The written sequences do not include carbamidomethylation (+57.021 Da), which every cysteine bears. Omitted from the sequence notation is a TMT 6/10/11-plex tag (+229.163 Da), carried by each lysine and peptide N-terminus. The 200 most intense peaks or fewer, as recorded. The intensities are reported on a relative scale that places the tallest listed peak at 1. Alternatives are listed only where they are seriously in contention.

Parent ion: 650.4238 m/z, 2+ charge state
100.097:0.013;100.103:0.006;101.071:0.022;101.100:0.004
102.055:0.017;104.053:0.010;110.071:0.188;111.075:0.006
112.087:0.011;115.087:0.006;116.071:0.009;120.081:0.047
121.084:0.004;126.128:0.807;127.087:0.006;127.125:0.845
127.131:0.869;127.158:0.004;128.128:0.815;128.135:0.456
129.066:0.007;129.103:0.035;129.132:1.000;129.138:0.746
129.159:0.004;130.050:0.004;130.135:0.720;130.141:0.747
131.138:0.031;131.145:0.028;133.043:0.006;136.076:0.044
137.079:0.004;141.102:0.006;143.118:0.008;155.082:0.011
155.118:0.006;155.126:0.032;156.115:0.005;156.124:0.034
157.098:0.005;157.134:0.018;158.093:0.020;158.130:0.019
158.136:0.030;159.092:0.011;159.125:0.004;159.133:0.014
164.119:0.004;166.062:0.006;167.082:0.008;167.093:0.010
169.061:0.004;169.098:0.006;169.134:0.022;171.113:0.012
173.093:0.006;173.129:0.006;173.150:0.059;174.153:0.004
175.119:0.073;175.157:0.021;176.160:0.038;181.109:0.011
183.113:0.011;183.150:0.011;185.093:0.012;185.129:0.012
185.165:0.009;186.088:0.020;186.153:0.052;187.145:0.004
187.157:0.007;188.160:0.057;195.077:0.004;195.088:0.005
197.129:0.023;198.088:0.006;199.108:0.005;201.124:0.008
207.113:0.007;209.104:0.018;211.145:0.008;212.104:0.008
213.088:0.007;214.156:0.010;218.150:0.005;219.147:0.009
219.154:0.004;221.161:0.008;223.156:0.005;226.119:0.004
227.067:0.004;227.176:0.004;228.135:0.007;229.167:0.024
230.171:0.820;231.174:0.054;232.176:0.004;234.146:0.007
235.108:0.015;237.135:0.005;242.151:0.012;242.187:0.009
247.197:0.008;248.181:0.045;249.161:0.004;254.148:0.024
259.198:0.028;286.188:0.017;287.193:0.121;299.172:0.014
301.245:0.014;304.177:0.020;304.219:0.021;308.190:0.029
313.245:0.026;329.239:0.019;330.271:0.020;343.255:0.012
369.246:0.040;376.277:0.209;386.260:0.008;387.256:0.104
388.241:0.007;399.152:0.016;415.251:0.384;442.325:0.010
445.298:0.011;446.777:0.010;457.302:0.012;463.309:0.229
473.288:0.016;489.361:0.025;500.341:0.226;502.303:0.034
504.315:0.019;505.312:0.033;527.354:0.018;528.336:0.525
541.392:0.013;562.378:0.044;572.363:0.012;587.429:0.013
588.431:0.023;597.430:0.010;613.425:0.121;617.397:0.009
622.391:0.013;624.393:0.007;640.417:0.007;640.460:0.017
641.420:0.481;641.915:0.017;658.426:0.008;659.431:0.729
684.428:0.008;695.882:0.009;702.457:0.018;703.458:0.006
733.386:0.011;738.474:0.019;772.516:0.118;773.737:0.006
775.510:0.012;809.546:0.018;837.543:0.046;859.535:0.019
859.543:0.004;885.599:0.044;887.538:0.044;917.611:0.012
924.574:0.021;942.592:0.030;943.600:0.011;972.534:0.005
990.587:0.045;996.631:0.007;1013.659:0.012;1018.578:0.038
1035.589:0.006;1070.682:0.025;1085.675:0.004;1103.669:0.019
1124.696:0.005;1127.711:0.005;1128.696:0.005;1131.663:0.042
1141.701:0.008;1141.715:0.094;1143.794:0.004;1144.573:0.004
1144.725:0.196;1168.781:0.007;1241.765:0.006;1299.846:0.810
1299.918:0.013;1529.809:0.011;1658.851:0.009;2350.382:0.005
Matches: {"GQLLPVSK": "confident, 99%"}
Modified residues: only the fixed ones
Formula: C54[13C]8H108N12[15N]2O15
Calculated monoisotopic mass: 1298.8328 Da
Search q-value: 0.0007
Species: Homo sapiens
Order taken from the database: none
Labelled peaks:
- 101.07: imm(Q)
- 126.13: reporter
- 127.13: reporter
- 127.13: reporter
- 128.13: reporter
- 128.14: reporter
- 129.13: reporter
- 129.14: reporter
- 130.14: reporter
- 130.14: reporter
- 131.14: reporter
- 131.15: reporter
- 169.13: int. PV-CO
- 183.15: int. LP-CO
- 197.13: int. PV
- 211.15: int. LP
- 214.16: int. QL-CO
- 227.18: int. LL
- 230.17: tag ion
- 231.17: tag ion M+1
- 232.18: tag ion M+2
- 242.15: int. QL
- 259.20: a1
- 287.19: b1
- 376.28: y1
- 387.26: a2
- 415.25: b2
- 445.30: y2-H2O
- 463.31: y2
- 500.34: a3
- 528.34: b3
- 562.38: y3
- 613.43: a4
- 624.39: b4-NH3
- 641.42: b4
- 659.43: y4
- 738.47: b5
- 772.52: y5
- 809.55: a6
- 837.54: b6
- 885.60: y6
- 924.57: b7
- 996.63: y7-NH3
- 1013.66: y7
- 1299.85: parent

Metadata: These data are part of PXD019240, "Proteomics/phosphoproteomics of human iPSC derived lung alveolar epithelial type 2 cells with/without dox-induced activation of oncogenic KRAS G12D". Origin (species): Homo sapiens. Sample conditions: strain: iPSC line with NKX2-1 GFP and SFTPC tdTomato reporters; material: iPSC-derived alveolar epithelial type 2 cells; genotype: doxycycline-inducible KRAS G12D in AAVS1; extract: whole proteome; tmt mix: doxycycline vs vehicle. The peptides come from proteins digested with trypsin. Acquired on Q Exactive HF-X. Processing: isotope clusters collapsed and converted to charge 1; other peaks left as measured.